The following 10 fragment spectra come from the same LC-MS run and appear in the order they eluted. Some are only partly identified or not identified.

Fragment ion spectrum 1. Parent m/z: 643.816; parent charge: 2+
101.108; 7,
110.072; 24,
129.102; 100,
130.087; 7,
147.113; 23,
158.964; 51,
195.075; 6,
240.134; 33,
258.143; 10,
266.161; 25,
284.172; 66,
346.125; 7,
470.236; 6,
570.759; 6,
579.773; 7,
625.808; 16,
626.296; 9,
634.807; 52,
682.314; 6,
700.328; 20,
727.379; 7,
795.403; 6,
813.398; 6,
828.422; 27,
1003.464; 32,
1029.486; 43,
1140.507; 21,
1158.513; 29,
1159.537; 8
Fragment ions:
mz,ion
101.108,a1
110.072,imm. H
129.102,y1-H2O
130.087,y1-NH3
147.113,y1
240.134,b2-H2O
258.143,b2
266.161,y2-H2O
284.172,y2
346.125,int ETD
470.236,y4
570.759,b10^2+
579.773,y10^2+
634.807,prec-H2O^2+
682.314,y6-H2O
700.328,y6
795.403,y7-H2O
813.398,y7
1003.464,b9
1029.486,y9
1140.507,b10
1158.513,y10
Sequences that fit:
  KETDITEADHK	0.99
PTMs: none | Bond coverage: 7 of 10 | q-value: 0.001 | Termini: one end was not made by the enzyme | Residues whose order the peaks leave open: T3-D4, T6-E7, A8-D9

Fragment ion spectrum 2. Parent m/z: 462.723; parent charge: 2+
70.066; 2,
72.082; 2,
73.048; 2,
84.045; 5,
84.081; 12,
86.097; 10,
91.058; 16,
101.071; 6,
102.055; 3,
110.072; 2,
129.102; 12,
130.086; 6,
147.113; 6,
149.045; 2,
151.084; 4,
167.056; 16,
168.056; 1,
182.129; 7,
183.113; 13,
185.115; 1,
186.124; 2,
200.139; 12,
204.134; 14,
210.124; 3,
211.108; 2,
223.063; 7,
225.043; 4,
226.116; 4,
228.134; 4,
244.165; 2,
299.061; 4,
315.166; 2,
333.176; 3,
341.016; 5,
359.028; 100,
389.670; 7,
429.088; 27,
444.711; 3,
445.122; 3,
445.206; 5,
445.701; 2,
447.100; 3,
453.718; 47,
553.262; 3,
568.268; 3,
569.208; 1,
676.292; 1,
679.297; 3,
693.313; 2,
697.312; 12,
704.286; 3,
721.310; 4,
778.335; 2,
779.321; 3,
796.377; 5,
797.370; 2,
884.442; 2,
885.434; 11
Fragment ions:
mz,ion
72.082,imm. V
84.045,imm. E-H2O
84.081,imm. K-NH3
101.071,a1
102.055,imm. E
129.102,y1-H2O
130.086,y1-NH3
147.113,y1
186.124,y2-H2O
200.139,a2
204.134,y2
210.124,b2-H2O
211.108,b2-NH3
228.134,b2
453.718,prec-H2O^2+
553.262,b5-NH3
568.268,y5
679.297,y6-H2O
693.313,a6
697.312,y6
704.286,b6-NH3
721.310,b6
778.335,b7
796.377,y7
Sequences that fit:
  QVENVEGK with a sodium ion in place of a proton (+21.982 Da); the site is not settled	0.90

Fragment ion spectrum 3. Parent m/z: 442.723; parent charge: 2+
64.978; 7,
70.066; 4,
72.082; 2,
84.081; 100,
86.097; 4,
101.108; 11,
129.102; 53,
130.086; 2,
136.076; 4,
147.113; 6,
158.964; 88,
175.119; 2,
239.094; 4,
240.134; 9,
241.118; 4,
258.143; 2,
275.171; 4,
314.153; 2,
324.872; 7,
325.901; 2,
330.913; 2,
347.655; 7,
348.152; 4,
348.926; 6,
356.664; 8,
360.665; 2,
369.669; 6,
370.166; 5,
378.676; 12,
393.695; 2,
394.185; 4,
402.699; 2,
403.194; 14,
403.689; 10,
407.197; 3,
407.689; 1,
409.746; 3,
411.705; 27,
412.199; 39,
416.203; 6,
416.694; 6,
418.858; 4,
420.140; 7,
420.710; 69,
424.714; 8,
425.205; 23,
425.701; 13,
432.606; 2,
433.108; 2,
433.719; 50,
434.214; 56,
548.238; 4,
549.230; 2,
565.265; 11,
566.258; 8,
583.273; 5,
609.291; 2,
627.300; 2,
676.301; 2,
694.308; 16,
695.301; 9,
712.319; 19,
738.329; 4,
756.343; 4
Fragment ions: -
Sequences that fit: none found

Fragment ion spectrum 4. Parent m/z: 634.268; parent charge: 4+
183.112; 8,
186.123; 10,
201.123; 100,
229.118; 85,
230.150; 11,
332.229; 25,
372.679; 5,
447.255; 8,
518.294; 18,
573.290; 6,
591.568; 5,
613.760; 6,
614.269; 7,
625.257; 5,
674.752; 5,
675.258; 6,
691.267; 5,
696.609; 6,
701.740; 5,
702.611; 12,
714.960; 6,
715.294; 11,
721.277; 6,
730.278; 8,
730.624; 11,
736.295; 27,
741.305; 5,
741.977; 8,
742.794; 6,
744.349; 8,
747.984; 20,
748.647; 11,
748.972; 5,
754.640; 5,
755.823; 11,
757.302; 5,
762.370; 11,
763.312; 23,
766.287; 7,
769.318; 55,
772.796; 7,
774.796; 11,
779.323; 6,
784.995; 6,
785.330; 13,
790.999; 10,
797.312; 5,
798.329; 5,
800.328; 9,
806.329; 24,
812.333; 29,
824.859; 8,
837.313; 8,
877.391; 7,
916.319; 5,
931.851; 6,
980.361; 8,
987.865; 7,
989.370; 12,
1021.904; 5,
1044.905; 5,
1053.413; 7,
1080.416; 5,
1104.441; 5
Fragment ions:
mz,ion
186.123,int GK
201.123,a2
229.118,b2
230.150,int TK
332.229,y3
372.679,y7-H2O^2+
447.255,y4
518.294,y5
702.611,y19^3+
730.278,y13-H2O^2+
736.295,y20^3+
742.794,y14-CH4SO^2+
744.349,y7-H2O
755.823,b14^2+
762.370,y7
766.287,y14-NH3^2+
769.318,y21^3+
774.796,y14^2+
812.333,y22^3+
877.391,y8
931.851,y17^2+
980.361,y18-H2O^2+
989.370,y18^2+
1044.905,y19-NH3^2+
1053.413,y19^2+
Sequences that fit:
  VEVTKDEGQAEATNM(ox)DEDADGKK + a calcium ion in place of two protons (+37.947 Da) (site open)	0.90

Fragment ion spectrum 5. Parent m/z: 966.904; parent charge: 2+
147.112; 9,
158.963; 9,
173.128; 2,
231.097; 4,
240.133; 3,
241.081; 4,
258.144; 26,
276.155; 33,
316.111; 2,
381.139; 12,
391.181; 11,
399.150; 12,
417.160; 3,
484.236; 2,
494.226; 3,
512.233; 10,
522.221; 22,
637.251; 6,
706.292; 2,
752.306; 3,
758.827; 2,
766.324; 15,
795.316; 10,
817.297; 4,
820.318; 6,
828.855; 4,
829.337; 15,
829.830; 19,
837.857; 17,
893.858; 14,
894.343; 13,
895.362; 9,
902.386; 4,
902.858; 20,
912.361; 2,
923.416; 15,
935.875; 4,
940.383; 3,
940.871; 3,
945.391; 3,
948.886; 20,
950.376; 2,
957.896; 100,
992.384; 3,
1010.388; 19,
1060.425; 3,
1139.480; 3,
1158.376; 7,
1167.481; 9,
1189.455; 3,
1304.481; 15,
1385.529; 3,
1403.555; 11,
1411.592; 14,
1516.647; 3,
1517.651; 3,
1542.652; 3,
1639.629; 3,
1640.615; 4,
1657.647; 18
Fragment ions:
mz,ion
147.112,y1
231.097,a2
241.081,b2-H2O
258.144,y2-H2O
276.155,y2
316.111,b3
391.181,y3
399.150,b4-H2O
417.160,b4
512.233,b5-H2O
522.221,y4
637.251,y5
706.292,b13^2+
758.827,y13^2+
766.324,b7
795.316,y7
820.318,b15-H2O^2+
828.855,y15-H2O^2+
829.337,b15^2+
837.857,y15^2+
893.858,b16^2+
895.362,b8
902.386,y16^2+
923.416,y8
957.896,prec-H2O^2+
992.384,b9-H2O
1010.388,b9
1167.481,y10
1304.481,y11
1385.529,y12-H2O
1403.555,y12
1411.592,b13
1516.647,y13
1517.651,y13 13C
1639.629,b15-H2O
1640.615,b15-NH3
1657.647,b15
Sequences that fit:
  EEGTLVDEDKGTDMDEK and a sodium ion in place of a proton (+21.982 Da), position not fixed by the fragments	0.90

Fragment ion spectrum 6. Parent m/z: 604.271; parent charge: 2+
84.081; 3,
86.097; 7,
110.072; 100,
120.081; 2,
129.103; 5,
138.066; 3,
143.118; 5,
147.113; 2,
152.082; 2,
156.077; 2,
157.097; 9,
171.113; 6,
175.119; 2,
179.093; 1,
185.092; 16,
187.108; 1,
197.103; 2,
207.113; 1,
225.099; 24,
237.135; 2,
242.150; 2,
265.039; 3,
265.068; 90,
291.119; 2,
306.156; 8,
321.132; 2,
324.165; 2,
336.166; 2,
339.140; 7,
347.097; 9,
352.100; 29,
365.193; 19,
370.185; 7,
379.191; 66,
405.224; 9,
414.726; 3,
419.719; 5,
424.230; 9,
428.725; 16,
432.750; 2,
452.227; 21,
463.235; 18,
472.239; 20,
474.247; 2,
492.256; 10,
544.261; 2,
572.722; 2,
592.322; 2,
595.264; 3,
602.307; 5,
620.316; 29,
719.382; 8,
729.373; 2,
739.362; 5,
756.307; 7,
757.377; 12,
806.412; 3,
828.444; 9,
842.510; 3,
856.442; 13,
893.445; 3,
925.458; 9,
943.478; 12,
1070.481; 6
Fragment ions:
mz,ion
86.097,imm. L/I
110.072,imm. H
157.097,int SP-CO
185.092,int SP
187.108,int VS
197.103,a2
225.099,b2
237.135,int HV
265.068,y2
306.156,int PAH
321.132,b3-H2O
324.165,int HVS
339.140,b3
352.100,y3
370.185,b7-H2O^2+
379.191,b7^2+
405.224,int PAHV
419.719,b8-H2O^2+
424.230,a4
428.725,b8^2+
452.227,b4
463.235,b9-H2O^2+
472.239,b9^2+
492.256,int PAHVS
592.322,a6
595.264,prec-H2O^2+
602.307,b6-H2O
620.316,b6
739.362,b7-H2O
756.307,y7
757.377,b7
828.444,a8
856.442,b8
925.458,b9-H2O
943.478,b9
1070.481,y10
Sequences that fit:
  HSNIPAHVSPC[+45.9877]	0.90

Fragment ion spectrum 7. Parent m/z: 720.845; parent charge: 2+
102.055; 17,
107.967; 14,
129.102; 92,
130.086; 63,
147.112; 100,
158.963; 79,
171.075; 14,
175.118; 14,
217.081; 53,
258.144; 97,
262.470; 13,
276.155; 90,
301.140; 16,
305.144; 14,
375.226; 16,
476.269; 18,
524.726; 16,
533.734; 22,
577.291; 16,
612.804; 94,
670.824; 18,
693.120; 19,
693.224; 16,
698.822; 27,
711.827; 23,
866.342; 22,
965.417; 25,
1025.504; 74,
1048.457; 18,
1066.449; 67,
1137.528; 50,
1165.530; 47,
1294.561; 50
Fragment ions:
mz,ion
102.055,imm. E
129.102,y1-H2O
130.086,y1-NH3
147.112,y1
217.081,b2
258.144,y2-H2O
276.155,y2
375.226,y3
476.269,y4
577.291,y10^2+
612.804,y11^2+
711.827,prec-H2O^2+
866.342,b8
965.417,b9
1025.504,y9
1048.457,b10-H2O
1066.449,b10
1137.528,a11
1165.530,b11
1294.561,b12
Sequences that fit:
  TDAQADEIVTVEK and a sodium ion in place of a proton (+21.982 Da), position not fixed by the fragments	0.90

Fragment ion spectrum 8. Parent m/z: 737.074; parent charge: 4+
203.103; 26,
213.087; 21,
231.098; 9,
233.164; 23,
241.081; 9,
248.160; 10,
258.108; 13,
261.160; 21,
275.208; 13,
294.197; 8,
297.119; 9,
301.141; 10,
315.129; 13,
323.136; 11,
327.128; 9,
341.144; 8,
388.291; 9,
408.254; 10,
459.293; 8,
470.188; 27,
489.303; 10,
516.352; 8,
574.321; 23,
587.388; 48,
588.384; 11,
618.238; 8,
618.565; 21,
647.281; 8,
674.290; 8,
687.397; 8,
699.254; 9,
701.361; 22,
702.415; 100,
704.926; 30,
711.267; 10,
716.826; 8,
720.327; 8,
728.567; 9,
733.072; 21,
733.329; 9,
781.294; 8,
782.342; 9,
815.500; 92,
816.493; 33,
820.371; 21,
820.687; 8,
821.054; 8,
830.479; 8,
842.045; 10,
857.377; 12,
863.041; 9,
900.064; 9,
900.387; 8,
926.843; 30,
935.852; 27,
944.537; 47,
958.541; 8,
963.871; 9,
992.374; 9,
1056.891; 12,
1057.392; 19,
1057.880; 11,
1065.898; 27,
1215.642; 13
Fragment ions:
mz,ion
203.103,a2
213.087,b2-H2O
231.098,b2
258.108,int QE
275.208,y2
294.197,y5^2+
315.129,int DAQ
327.128,int PDN
341.144,b3-H2O
388.291,y3
408.254,y7^2+
470.188,b4-H2O
516.352,y4
587.388,y5
701.361,y12^2+
702.415,y6
782.342,y20^3+
815.500,y7
820.371,y14^2+
863.041,y22^3+
926.843,b16-H2O^2+
935.852,b16^2+
944.537,y8
992.374,b17-H2O^2+
1056.891,b18-H2O^2+
1057.392,b18-H2O^2+ 13C
1065.898,b18^2+
Sequences that fit:
  ETQELAKDEDM(ox)AEPDNMEIDAQIKK + a calcium ion in place of two protons (+37.947 Da) (site open)	0.90

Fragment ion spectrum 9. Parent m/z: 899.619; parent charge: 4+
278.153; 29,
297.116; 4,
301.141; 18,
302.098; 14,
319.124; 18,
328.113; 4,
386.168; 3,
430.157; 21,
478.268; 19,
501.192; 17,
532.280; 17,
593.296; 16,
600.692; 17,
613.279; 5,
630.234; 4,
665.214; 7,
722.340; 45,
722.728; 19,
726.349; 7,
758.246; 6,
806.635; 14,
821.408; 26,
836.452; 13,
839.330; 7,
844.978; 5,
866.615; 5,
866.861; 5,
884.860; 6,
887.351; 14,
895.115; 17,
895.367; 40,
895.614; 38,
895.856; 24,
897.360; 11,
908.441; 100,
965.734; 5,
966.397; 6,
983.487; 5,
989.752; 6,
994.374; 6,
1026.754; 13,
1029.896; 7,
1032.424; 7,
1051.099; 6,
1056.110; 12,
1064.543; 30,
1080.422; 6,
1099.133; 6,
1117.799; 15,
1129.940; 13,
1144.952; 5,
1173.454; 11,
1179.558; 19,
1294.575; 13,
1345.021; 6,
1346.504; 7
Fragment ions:
mz,ion
278.153,y2
302.098,b3
386.168,int EGQA
430.157,b4
478.268,y4
501.192,b5
593.296,y5
630.234,b6
722.340,y6
821.408,y7
895.115,prec-H2O^4+
895.367,prec-NH3^4+
895.614,prec-NH3^4+ 13C
908.441,y8
965.734,y26^3+
983.487,y18^2+
1032.424,y28^3+
1056.110,y29^3+
1064.543,y10
1117.799,y31^3+
1179.558,y11
1294.575,y12
Sequences that fit:
  DEGQAEATNMDEDADGKKEQTDDGVSVEDTVMK, carrying a potassium ion in place of a proton (+37.956 Da) at an undetermined site	0.90

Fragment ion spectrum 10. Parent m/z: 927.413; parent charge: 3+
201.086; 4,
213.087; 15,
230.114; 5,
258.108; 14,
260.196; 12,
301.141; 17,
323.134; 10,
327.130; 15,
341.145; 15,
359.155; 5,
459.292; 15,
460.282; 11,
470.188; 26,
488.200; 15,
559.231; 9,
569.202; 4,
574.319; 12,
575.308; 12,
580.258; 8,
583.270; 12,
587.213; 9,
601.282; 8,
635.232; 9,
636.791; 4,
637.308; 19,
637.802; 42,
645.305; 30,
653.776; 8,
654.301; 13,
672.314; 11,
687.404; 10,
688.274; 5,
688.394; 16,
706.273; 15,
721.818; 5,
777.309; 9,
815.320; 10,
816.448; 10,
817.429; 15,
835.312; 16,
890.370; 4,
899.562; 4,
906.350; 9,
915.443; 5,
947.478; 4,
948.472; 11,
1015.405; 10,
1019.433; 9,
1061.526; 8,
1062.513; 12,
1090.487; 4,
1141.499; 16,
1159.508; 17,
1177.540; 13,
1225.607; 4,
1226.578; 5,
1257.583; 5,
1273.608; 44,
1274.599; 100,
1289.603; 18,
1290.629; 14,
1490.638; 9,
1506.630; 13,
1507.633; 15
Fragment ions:
mz,ion
201.086,int AE
213.087,b2-H2O
230.114,int TQ
258.108,int QE
260.196,y2
327.130,int PDN
341.145,b3-H2O
359.155,b3
460.282,y4
470.188,b4-H2O
488.200,b4
575.308,y5
580.258,b10^2+
583.270,b5-H2O
587.213,int PDNME
601.282,b5
637.802,y11^2+
653.776,b11^2+
654.301,b6-H2O
672.314,b6
688.394,y6
817.429,y7
915.443,b8
948.472,y8
1062.513,y9
1090.487,y19^2+
1141.499,b10-H2O
1159.508,b10
1177.540,y10
1257.583,y11-NH3
1274.599,y11
1506.630,b13
1507.633,b13 13C
Sequences that fit:
  ETQELAKDEDM(ox)AEPDNMEIDAQ(deam)IK	0.30
  ETQELAKDEDM(ox)AEPDN(deam)MEIDAQIK	0.30
  ETQELAKDEDM(ox)AEPDNMEIDAQIK via the M+1 peak	0.10

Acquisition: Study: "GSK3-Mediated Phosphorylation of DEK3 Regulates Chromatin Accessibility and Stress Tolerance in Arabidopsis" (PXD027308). Sample origin: Arabidopsis thaliana. Sample conditions: material: seedling nuclei; time: 10 days old; genotype: DEK3 T313A-GFP (phospho-null); treatment: GFP immunoprecipitation; extract: anti-GFP pull-down of cross-linked nuclear extract. Protease for the digest: trypsin. Fragment spectra were generated by HCD and measured on Q Exactive.